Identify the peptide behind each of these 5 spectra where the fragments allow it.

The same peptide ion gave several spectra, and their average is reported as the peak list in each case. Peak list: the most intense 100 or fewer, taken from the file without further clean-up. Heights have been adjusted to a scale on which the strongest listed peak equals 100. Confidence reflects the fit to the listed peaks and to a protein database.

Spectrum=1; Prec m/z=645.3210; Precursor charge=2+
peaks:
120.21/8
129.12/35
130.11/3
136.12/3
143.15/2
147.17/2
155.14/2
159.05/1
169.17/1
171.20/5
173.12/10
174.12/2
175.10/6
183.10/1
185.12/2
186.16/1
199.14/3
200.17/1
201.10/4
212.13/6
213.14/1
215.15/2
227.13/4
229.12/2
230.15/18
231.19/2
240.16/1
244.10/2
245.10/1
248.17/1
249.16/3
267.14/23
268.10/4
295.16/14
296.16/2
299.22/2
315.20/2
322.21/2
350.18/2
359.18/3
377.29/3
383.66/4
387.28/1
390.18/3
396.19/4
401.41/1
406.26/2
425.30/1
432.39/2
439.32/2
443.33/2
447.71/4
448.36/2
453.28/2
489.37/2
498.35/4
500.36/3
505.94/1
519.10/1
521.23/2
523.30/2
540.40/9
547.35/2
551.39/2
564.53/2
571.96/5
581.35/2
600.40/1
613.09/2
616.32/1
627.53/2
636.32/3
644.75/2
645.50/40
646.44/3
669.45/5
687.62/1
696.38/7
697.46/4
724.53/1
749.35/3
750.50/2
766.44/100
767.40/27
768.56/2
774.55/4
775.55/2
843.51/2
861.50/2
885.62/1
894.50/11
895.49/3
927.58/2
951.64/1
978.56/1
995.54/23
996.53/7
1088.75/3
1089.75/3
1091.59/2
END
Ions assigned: 175.10 (y1 +R); 377.29 (y3 +MA); 540.40 (y4 +Y); 669.45 (y5 +E); 766.44 (y6 +P); 894.50 (y7 +K); 995.54 (y8 +T); 498.35 (y8(2+)); 571.96 (y9(2+) +F); 295.16 (b2 +FF); 396.19 (b3 +T); 229.12 (y2-NH3); 359.18 (y3-H2O); 749.35 (y6-NH3); 267.14 (a2); 636.32 (precursor-H2O(2+)); 136.12 (imm. Y); 767.40 (y6 13C); 996.53 (y8 13C)
What it could be:
- FFTKPEYMAR - high, 99%
Formula: C61H88N14O15S; Order not shown by the fragments: M8-A9

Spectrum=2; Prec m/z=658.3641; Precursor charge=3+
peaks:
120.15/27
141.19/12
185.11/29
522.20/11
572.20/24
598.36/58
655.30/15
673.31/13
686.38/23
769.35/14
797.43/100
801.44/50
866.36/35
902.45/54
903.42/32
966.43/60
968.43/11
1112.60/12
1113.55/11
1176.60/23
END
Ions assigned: 522.20 (y4); 966.43 (y8); 1176.60 (y10 +PI); 598.36 (b6); 797.43 (b8 +AQ); 769.35 (a8); 120.15 (imm. F)
What it could be:
- KDLIGAAQPITPVM(+15.99)LDFK - low, 60%

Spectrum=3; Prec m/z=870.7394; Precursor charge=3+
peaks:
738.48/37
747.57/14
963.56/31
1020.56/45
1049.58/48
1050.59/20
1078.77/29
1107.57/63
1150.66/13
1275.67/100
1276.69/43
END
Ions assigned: 963.56 (y10); 1020.56 (y11 +G); 1107.57 (y12 +S); 1275.67 (y14 +PA); 1078.77 (y22(2+)); 1276.69 (y14 13C)
What it could be:
- GQTPALNLAGHC(+57.02)DPASGGC(+57.02)TGVGADVK - low, 60%

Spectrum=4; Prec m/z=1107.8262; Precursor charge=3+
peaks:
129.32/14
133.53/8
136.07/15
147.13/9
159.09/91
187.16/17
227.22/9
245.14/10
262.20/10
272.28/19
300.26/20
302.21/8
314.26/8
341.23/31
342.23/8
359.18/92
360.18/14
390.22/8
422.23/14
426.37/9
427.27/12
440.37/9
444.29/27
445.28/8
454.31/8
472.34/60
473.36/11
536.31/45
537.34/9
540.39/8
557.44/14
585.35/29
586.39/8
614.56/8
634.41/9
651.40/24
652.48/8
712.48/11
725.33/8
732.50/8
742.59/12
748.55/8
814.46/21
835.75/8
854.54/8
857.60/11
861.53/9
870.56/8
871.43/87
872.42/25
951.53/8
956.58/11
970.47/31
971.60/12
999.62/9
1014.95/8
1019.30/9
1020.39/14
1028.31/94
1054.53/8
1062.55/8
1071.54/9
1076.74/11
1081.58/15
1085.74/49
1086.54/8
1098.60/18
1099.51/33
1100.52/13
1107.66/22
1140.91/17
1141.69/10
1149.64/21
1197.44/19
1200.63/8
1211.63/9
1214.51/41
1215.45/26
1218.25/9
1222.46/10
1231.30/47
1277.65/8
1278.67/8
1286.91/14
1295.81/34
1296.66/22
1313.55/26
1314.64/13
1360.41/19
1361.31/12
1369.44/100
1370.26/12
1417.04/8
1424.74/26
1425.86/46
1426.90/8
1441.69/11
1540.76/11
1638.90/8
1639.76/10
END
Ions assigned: 147.13 (y1 +K); 262.20 (y2 +D); 422.23 (y3 +C(+57.02)); 536.31 (y4 +N); 651.40 (y5 +D); 814.46 (y6 +Y); 871.43 (y7 +G); 970.47 (y8 +V); 1099.51 (y9 +E); 1214.51 (y10 +D); 1313.55 (y11 +V); 1441.69 (y12 +Q); 1540.76 (y13 +V); 1639.76 (y14 +V); 999.62 (y17(2+) +RSD); 1028.31 (y18(2+) +G); 1085.74 (y19(2+) +N(+0.98)); 1149.64 (y20(2+) +Q); 1231.30 (y21(2+) +Y); 1295.81 (y22(2+) +E); 1369.44 (y23(2+) +F); 1425.86 (y24(2+) +I); 359.18 (b3 +GDW); 472.34 (b4 +L); 585.35 (b5 +I); 732.50 (b6 +F); 861.53 (b7 +E); 1054.53 (b18(2+)); 245.14 (y2-NH3); 341.23 (b3-H2O); 454.31 (b4-H2O); 444.29 (a4); 136.07 (imm. Y); 159.09 (imm. W); 360.18 (b3 13C); 473.36 (b4 13C); 537.34 (y4 13C); 586.39 (b5 13C); 652.48 (y5 13C); 872.42 (y7 13C); 971.60 (y8 13C); 1100.52 (y9 13C); 1215.45 (y10 13C); 1314.64 (y11 13C)
What it could be:
- GDWLIFEYQN(+0.98)GRSDVVQVDEVGYDNC(+57.02)DK - high, 98%
Formula: C144H209N37O52S; Order not shown by the fragments: G1-W3, R12-D14

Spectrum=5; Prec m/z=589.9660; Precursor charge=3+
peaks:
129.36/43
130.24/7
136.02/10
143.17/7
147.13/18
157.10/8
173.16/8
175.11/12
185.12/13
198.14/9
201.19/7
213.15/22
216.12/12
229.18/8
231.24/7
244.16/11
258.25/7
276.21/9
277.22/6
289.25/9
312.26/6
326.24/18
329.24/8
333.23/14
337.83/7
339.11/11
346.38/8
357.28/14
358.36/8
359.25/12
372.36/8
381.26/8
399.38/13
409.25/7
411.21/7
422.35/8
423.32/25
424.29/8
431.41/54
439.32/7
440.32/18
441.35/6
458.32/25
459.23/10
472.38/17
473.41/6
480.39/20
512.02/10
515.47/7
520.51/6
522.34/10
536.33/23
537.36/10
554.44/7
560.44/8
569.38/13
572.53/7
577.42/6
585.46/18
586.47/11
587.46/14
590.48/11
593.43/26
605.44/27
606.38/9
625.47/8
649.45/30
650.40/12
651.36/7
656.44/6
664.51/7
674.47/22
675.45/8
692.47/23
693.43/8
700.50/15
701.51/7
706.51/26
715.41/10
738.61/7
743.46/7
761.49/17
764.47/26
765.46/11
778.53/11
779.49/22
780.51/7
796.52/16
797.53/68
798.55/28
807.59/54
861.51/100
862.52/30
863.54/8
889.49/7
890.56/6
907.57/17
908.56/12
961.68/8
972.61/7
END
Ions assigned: 147.13 (y1 +K); 276.21 (y2 +E); 423.32 (y3 +M(+15.99)); 536.33 (y4 +L); 649.45 (y5 +L); 764.47 (y6 +D); 861.51 (y7 +P); 431.41 (y7(2+)); 706.51 (y12(2+)); 357.28 (b3 +KLD); 458.32 (b4 +T); 605.44 (b5 +F); 692.47 (b6 +S); 779.49 (b7 +S); 907.57 (b8 +Q); 560.44 (b10(2+) +PD); 258.25 (y2-H2O); 440.32 (b4-H2O); 674.47 (b6-H2O); 761.49 (b7-H2O); 889.49 (b8-H2O); 577.42 (a5); 424.29 (y3 13C); 459.23 (b4 13C); 537.36 (y4 13C); 606.38 (b5 13C); 650.40 (y5 13C); 693.43 (b6 13C); 765.46 (y6 13C); 780.51 (b7 13C); 862.52 (y7 13C); 908.56 (b8 13C)
What it could be:
- KLDTFSSQPDLLM(+15.99)EK - high, 99%
Formula: C77H126N18O27S; Order not shown by the fragments: K1-D3

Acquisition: Organism(s): Zea mays. MS2 fragmentation method: HCD. MS2 resolution: low (0.5 m/z tolerance).